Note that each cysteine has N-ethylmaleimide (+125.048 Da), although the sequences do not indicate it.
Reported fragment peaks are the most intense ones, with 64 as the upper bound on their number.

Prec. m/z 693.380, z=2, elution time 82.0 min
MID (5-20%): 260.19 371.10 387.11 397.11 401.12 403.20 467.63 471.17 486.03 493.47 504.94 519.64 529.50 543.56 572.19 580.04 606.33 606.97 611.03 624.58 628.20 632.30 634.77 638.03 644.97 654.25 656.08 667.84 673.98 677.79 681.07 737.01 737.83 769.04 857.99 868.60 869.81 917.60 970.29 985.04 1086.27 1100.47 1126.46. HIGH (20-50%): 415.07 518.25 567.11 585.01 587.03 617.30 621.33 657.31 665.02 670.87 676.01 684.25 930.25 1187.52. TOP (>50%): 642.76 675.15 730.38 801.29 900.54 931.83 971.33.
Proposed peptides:
#1 TPSEAVALVEELK, 0.99
PTMs: none | Formula: C61H104N14O22 | Intensity explained: 48% | Cleavages seen: 10 of 12 | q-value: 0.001 | Neutral mass: 1384.745 Da
Peak labels:
ion	m/z
y2	260.19
y3-H2O	371.10
a4	387.11
b4-H2O	397.11
y7++	401.12
b4	415.07
b5	486.03
y4	518.25
b6-H2O	567.11
y5	617.30
y12++	642.76
b7	656.08
p-H2O++	684.25
y6	730.38
y7	801.29
y8	900.54
y9	971.33
y10	1100.47
b11	1126.46
y11	1187.52

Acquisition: Proteins were cut into peptides with trypsin. MS2 spectra: CID, acquired on Orbitrap Fusion Lumos. Low-resolution MS/MS; allow 0.5 m/z on fragment masses.